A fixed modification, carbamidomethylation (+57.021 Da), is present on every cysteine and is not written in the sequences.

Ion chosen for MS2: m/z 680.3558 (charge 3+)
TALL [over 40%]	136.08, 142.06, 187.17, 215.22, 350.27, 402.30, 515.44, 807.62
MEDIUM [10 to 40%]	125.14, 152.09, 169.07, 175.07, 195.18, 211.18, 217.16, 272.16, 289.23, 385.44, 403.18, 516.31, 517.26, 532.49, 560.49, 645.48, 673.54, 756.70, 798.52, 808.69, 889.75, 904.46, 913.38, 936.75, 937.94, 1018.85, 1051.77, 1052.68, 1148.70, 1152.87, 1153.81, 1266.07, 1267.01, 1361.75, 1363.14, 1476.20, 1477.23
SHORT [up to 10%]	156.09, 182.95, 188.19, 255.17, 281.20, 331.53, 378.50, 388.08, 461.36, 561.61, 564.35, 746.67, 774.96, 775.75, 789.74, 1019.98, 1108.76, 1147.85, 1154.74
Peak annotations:
m/z 289.23: y2
m/z 402.30: y3
m/z 515.44: y4
m/z 807.62: y6
m/z 936.75: y7
m/z 1051.77: y8
m/z 1152.87: y9
m/z 1266.07: y10
m/z 1476.20: y12
m/z 913.38: y15 2+
m/z 215.22: b2
m/z 564.35: b5
m/z 331.53: b6 2+
m/z 388.08: b7 2+
m/z 1361.75: b12
m/z 385.44: y3-NH3
m/z 756.70: b7-H2O
m/z 187.17: a2
m/z 746.67: a7
m/z 136.08: imm. Y
m/z 808.69: y6 isotope
m/z 937.94: y7 isotope
m/z 1052.68: y8 isotope
m/z 1153.81: y9 isotope
m/z 1267.01: y10 isotope
m/z 1477.23: y12 isotope
Rank 1: LTPDHPLITDEEYIINR, very strong
Mods: none
Chemical formula: C91H143N23O30
Monoisotopic mass: 2038.0371 Da
Share of listed intensity explained: 56%
Backbone bonds with an ion: 12 of 16
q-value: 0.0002
Precursor neutral mass: 2038.046 Da
Order not shown by the fragments: L1-T2, P3-H5, N16-R17

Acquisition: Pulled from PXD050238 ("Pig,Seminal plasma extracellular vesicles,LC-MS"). Derived from Sus scrofa domesticus. Recorded for this sample: strain: Yorkshire; material: seminal plasma extracellular vesicles; extract: ultracentrifugation-isolated vesicles, urea lysis, FASP trypsin digest. Digestion was done with trypsin. Spectra were acquired by HCD fragmentation; the instrument was Orbitrap Fusion. The fragment scans are low resolution (about ±0.5 m/z).